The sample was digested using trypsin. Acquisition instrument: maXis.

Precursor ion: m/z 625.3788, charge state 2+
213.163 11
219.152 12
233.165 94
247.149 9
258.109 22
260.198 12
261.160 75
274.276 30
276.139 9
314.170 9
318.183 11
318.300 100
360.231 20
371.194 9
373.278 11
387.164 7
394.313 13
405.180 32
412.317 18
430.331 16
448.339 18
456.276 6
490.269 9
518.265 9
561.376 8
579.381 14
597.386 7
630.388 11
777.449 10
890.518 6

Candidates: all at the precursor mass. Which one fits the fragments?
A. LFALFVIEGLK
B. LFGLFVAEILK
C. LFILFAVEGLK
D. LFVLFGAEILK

Option D. Matched b and y fragment ions: 2 for A, 4 for B, 2 for C and 7 for D.

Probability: 99%
Explained peaks: 260.20 (y2) | 373.28 (y3) | 630.39 (y6) | 777.45 (y7) | 890.52 (y8) | 261.16 (b2) | 360.23 (b3) | 233.17 (a2) | 258.11 (GAE internal) | 314.17 (AEI internal) | 318.18 (LFG internal) | 371.19 (GAEI internal) | 405.18 (FGAE internal)